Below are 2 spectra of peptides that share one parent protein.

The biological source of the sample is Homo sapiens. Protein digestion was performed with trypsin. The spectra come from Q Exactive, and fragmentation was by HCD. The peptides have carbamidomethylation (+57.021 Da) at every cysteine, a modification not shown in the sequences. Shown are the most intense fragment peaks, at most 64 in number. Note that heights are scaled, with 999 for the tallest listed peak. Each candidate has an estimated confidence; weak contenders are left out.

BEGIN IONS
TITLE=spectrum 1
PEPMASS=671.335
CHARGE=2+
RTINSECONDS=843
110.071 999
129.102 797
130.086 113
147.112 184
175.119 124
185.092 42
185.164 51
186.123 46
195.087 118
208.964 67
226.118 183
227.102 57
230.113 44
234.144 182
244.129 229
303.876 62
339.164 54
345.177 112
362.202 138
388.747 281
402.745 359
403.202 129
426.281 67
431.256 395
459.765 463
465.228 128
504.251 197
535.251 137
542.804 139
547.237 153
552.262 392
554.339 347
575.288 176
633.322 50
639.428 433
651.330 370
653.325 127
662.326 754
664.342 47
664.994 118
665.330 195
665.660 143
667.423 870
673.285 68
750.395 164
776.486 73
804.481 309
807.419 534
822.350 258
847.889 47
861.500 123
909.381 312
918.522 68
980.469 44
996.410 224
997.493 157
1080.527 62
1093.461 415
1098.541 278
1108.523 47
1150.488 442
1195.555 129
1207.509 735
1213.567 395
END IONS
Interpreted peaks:
147.112 → y1 +K
234.144 → y2 +S
465.228 → y5 +SGS
552.262 → y6 +S
651.330 → y7 +V
750.395 → y8 +V
807.419 → y9 +G
997.493 → y10 +W[Trp->Kynurenin]
1098.541 → y11 +T
1213.567 → y12 +D
244.129 → b2 +KD
345.177 → b3 +T
535.251 → b4 +W[Trp->Kynurenin]
1108.523 → b11
1195.555 → b12 +S
129.102 → y1-H2O
130.086 → y1-NH3
633.322 → y7-H2O
980.469 → y10-NH3
1080.527 → y11-H2O
226.118 → b2-H2O
227.102 → b2-NH3
662.326 → parent-H2O(2+)
Candidate: KDTW[Trp->Kynurenin]GVVSSGSSK
Confidence in the match: good, 90%

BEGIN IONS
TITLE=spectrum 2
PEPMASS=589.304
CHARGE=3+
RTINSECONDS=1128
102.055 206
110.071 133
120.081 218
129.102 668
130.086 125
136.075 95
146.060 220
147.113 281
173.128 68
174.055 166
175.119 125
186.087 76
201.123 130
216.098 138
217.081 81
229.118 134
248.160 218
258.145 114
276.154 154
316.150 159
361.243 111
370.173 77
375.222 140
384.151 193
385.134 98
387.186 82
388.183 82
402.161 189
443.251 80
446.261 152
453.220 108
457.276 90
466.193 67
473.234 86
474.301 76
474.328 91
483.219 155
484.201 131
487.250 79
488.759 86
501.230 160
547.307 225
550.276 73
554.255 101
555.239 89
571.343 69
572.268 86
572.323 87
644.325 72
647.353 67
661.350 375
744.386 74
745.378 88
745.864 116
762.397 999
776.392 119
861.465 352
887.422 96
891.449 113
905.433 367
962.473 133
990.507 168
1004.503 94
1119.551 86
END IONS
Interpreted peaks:
147.113 → y1 +K
276.154 → y2 +E
375.222 → y3 +V
446.261 → y4 +A
547.307 → y5 +T
661.350 → y6 +N
762.397 → y7 +T
861.465 → y8 +V
990.507 → y9 +E
1119.551 → y10 +E
129.102 → b2(2+) +KK
457.276 → b4 +AE
647.353 → b5 +W[Trp->Kynurenin]
776.392 → b6 +E
905.433 → b7 +E
453.220 → b7(2+)
1004.503 → b8 +V
130.086 → y1-NH3
258.145 → y2-H2O
644.325 → y6-NH3
744.386 → y7-H2O
745.378 → y7-NH3
887.422 → b7-H2O
173.128 → int(VT-CO)
201.123 → int(VT)
216.098 → int(TN)
229.118 → int(EV)
388.183 → int(TNTA)
102.055 → E immonium
Candidate: KKAEW[Trp->Kynurenin]EEVTNTAVEK
Confidence in the match: good, 85%

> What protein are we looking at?
Titin (TTN, Q8WZ42).